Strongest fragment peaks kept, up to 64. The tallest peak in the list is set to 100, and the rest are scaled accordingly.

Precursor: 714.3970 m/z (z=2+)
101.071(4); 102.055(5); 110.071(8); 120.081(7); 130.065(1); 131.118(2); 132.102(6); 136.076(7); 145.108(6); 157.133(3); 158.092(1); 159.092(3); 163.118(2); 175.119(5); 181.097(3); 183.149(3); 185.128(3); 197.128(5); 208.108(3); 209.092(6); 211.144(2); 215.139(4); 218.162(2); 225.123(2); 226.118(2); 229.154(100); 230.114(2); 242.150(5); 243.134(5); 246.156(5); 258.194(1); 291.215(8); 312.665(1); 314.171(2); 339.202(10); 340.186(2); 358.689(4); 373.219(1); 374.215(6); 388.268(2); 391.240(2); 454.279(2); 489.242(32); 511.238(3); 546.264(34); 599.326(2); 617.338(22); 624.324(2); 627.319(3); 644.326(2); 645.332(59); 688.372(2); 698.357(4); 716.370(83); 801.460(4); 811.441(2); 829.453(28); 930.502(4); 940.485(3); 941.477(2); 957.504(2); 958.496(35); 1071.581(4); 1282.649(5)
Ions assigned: 132.10 = y1 | 229.15 = y2 | 246.16 = b1 | 374.22 = b2 | 489.24 = b3 | 546.26 = b4 | 645.33 = b5 | 716.37 = b6 | 829.45 = b7 | 958.50 = b8 | 1071.58 = b9 | 211.14 = y2-H2O | 339.20 = y3-H2O | 340.19 = y3-NH3 | 627.32 = b5-H2O | 698.36 = b6-H2O | 811.44 = b7-H2O | 940.49 = b8-H2O | 941.48 = b8-NH3 | 218.16 = a1 | 617.34 = a5 | 688.37 = a6 | 801.46 = a7 | 930.50 = a8 | 157.13 = int AL-CO | 185.13 = int AL | 215.14 = int LE-CO | 225.12 = int LE-H2O | 226.12 = int QP | 242.15 = int IQ | 243.13 = int LE | 314.17 = int ALE | 101.07 = immonium Q | 102.06 = immonium E | 145.11 = whole tag
Interpretation: (+144.10)-TQDGVALEIQPL (confidence 0.99)
Calculated monoisotopic mass: 1426.7789 Da
Precursor error: +0.4 ppm
Intensity explained: 84%
Bonds covered: 11 of 11
Protein's organism: Mus musculus
Observed mass: 1426.779 Da
Specificity: one end was not made by the enzyme
Stretches of unproven order: none

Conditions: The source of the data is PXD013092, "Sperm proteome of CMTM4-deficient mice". The sample under study is from Mus musculus. Sample details: material: sperm; itraq mix: Cmtm4 knockout and wild type. The proteins underwent trypsin digestion. Data acquired on Q Exactive.